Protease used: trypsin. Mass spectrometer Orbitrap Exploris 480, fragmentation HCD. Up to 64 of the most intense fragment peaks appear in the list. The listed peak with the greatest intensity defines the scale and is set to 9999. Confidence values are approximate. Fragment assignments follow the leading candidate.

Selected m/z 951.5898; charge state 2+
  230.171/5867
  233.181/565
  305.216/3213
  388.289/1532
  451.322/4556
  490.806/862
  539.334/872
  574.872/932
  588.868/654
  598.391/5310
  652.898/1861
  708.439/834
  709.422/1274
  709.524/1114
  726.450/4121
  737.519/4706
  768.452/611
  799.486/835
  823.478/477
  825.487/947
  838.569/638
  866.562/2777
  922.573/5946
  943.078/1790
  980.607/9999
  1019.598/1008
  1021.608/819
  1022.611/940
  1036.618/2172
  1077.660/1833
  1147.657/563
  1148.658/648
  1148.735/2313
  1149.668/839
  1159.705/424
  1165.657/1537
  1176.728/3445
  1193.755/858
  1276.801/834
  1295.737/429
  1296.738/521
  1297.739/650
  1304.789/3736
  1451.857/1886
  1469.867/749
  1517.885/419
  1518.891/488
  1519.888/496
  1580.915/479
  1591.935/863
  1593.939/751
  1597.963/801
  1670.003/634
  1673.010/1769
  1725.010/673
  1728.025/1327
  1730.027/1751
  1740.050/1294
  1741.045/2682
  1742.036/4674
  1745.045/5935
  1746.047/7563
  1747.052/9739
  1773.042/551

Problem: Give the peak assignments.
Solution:
451.322,y1 +K(+304.21)
598.391,y2 +F
726.450,y3 +Q
922.573,y5 +PV
1036.618,y6 +N
1165.657,y7 +E
737.519,b1 +(+304.21)-K(+304.21)
866.562,b2 +E
980.607,b3 +N
1077.660,b4 +P
539.334,b4²⁺
1176.728,b5 +V
588.868,b5²⁺
1304.789,b6 +Q
652.898,b6²⁺
1451.857,b7 +F
708.439,y3-H2O
709.422,y3-NH3
1019.598,y6-NH3
1147.657,y7-H2O
1159.705,b5-NH3
709.524,a1
838.569,a2
1148.735,a5
1276.801,a6
943.078,precursor-NH3²⁺
305.216,whole tag
1148.658,y7-H2O isotope
1149.668,y7-H2O 2nd isotope

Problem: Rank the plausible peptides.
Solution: {"(+304.21)-K(+304.21)ENPVQFK(+304.21)": "99%"}